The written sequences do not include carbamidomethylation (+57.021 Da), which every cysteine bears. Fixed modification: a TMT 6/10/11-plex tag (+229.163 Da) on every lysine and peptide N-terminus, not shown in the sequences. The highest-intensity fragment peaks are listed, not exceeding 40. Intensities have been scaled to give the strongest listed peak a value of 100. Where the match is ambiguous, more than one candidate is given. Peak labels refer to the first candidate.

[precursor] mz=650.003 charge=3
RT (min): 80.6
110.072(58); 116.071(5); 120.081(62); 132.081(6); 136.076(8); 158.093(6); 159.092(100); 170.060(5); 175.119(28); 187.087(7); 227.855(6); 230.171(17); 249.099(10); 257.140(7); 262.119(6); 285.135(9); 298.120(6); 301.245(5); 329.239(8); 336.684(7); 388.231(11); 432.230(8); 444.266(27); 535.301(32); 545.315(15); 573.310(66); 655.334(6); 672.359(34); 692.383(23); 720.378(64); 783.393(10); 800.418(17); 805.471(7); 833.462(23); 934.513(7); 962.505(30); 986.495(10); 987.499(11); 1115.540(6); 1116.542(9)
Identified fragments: 175.119 -> y1 +R, 388.231 -> y3 +NV, 535.301 -> y4 +F, 672.359 -> y5 +H, 336.684 -> y5 2+, 800.418 -> y6 +Q, 986.495 -> y7 +W, 1115.540 -> y8 +E, 329.239 -> b1 +V, 444.266 -> b2 +D, 573.310 -> b3 +E, 720.378 -> b4 +F, 833.462 -> b5 +L, 962.505 -> b6 +E, 158.093 -> y1-NH3, 655.334 -> y5-NH3, 783.393 -> y6-NH3, 301.245 -> a1, 545.315 -> a3, 692.383 -> a4, 805.471 -> a5, 934.513 -> a6, 257.140 -> int HF-CO, 262.119 -> int FN, 285.135 -> int HF, 110.072 -> imm(H), 120.081 -> imm(F), 159.092 -> imm(W), 230.171 -> tag ion, 987.499 -> y7 iso1
Possible peptides:
1. VDEFLEWQHFNVR - confident
Mods: only the fixed ones
Chemical formula: C88[13C]4H131N22[15N]O24
Calculated mass: 1946.9842 Da
Matched intensity: 91%
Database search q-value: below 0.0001
From protein: Glutathione S transferase T1 (GstT1, Q7K0B6)
Taxon: Drosophila melanogaster
Order not shown by the fragments: N11-V12

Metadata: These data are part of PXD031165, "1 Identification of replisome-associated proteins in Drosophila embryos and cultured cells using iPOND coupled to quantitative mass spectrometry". Organism(s): Drosophila melanogaster. iPOND (isolation of proteins on nascent DNA) coupled to TMT quantitative proteomics was used to identify replication fork-associated proteins in post-MZT Drosophila embryos and cultured S2 cells. EdU pulse-labelled samples were compared with thymidine chase controls across biological replicates multiplexed in one TMT experiment per system. Experimental condition: extract: iPOND streptavidin pull-down of EdU-labelled nascent chromatin; multiplexed conditions: EdU pulse and thymidine chase replicates. The digesting enzyme was trypsin. Fragmentation type: HCD.